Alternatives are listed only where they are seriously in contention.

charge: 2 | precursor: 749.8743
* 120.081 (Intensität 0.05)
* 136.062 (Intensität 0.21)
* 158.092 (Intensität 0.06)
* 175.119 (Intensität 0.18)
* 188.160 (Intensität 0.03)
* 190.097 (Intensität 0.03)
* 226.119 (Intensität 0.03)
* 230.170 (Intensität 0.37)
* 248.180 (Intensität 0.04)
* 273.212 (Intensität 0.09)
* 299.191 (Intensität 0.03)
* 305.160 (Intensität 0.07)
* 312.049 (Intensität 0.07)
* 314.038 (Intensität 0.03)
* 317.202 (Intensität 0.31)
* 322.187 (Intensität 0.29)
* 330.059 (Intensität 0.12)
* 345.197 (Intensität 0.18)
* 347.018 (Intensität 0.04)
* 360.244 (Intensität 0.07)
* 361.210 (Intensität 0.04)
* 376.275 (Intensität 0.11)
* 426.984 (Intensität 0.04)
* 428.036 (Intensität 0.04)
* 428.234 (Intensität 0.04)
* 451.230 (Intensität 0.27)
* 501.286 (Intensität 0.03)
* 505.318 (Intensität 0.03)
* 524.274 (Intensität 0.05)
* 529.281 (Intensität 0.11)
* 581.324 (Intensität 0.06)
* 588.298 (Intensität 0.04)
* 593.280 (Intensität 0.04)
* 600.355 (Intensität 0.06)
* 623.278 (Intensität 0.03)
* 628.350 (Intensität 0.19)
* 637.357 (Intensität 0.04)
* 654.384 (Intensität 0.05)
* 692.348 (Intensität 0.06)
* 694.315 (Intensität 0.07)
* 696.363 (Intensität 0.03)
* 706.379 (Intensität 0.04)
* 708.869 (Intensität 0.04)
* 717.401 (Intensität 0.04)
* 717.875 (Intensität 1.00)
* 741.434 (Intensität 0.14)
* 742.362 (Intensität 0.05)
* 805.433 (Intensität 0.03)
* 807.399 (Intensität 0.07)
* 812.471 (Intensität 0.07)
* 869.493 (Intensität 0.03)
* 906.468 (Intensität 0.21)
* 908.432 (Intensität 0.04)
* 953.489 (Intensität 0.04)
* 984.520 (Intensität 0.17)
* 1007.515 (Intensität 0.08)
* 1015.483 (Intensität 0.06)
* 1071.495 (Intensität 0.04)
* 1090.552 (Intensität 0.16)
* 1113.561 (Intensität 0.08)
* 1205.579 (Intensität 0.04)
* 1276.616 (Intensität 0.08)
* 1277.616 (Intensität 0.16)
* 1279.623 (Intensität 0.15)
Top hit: (+229.16)-DM(+15.99)TVIAGDEFR
Est. probability: 99%
Modified residues: a TMT 6/10/11-plex tag on the N-terminus and oxidation on M2
Chemical formula: C61[13C]4H104N15[15N]O22S
Monoisotopic mass: 1497.7336 Da
Precursor error: +0.3 ppm
From protein: Bent, isoform F (bt, D1YSG0)
Position in protein: 6865-6875
What each peak is: y1 = 175.119, y2 = 322.187, y3 = 451.230, y5 = 623.278, y6 = 694.315, y7 = 807.399, y8 = 906.468, y9 = 1007.515, b1 = 345.197, b3 = 593.280, b4 = 692.348, b5 = 805.433, y1-NH3 = 158.092, y2-NH3 = 305.160, y10-CH4SO = 1090.552, b2-CH4SO = 428.234, b3-CH4SO = 529.281, b4-CH4SO = 628.350, b5-CH4SO = 741.434, b6-CH4SO = 812.471, b7-CH4SO = 869.493, b8-CH4SO = 984.520, b9-CH4SO = 1113.561, a1 = 317.202, precursor-CH4SO++ = 717.875, imm(F) = 120.081, tag ion = 230.170

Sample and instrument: The biological material was derived from Drosophila melanogaster. Recorded for this sample: run type: fraction series; strain: w1118; material: thorax (skeletal muscle), male; mixed conditions: age 1 week and 8 weeks; fraction: 9. Protein digestion was performed with trypsin. Precursors were fragmented using HCD; instrument: Orbitrap Fusion.